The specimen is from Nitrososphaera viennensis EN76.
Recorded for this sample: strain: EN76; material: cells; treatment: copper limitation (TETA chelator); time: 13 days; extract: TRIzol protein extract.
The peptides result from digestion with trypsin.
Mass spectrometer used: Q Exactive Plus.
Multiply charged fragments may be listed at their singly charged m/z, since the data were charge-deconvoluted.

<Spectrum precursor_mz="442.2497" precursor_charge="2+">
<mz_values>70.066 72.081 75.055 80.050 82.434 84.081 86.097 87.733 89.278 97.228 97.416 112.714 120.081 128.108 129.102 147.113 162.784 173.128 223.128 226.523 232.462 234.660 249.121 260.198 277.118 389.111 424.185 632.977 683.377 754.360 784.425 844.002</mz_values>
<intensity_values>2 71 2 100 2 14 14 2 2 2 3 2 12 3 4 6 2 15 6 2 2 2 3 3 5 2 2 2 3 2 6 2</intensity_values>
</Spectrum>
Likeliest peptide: VTFEFLK
Conf.: 95%
PTMs: none
Precursor mass error: -0.3 ppm
Explained intensity: 51%
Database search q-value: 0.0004
Protein's organism: Nitrososphaera viennensis
Precursor neutral mass: 882.485 Da
Residues the ladder does not order: F3-F5
Peak assignments: imm V (72.081) | a2 (173.128) | imm K-NH3 (84.081) | imm L/I (86.097) | imm F (120.081) | y1 (147.113) | y6 (784.425) | internal-FE (277.118) | y1-H2O (129.102) | y2 (260.198) | y5 (683.377) | internal-FEF (424.185)